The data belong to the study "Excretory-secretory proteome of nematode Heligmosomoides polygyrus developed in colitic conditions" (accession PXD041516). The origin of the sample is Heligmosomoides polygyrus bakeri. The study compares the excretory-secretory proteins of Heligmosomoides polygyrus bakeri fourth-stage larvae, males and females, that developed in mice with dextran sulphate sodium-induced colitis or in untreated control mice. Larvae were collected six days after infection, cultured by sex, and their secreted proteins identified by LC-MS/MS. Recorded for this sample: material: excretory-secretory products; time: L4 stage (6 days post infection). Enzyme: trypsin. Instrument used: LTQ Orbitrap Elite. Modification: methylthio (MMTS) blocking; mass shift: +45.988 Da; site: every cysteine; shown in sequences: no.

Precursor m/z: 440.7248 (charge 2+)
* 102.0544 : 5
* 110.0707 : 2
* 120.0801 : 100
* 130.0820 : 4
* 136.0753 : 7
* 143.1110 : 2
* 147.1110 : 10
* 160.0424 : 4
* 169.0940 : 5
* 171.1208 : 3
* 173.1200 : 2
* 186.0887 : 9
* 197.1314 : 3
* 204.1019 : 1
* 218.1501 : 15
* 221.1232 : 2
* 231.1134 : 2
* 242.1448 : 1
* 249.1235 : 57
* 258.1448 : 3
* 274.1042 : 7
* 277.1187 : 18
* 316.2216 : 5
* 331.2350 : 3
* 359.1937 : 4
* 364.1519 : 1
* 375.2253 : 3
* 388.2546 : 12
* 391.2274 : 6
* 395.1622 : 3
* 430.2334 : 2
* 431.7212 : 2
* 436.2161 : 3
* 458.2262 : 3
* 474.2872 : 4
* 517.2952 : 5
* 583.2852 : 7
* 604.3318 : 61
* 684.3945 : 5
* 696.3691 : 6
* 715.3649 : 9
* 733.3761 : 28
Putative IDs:
- FESEGLAK (prob. 99%)
Modifications: none | Chemical formula: C39H61N9O14 | Calculated monoisotopic mass: 879.4338 Da | Matched intensity: 77% | Bonds covered: 7 of 7 | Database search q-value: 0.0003 | Source protein: Myosin-3 (HPBE_LOCUS11362, A0A183FTG3) | Order not shown by the fragments: none
Peak assignments: y1 +K at 147.1110 | y2 +A at 218.1501 | y3 +L at 331.2350 | y4 +G at 388.2546 | y5 +E at 517.2952 | y6 +S at 604.3318 | y7 +E at 733.3761 | b2 +FE at 277.1187 | b3 +S at 364.1519 | y7-H2O at 715.3649 | a2 at 249.1235 | parent-H2O++ at 431.7212 | int. SEG at 274.1042 | Imm-E at 102.0544 | Imm-F at 120.0801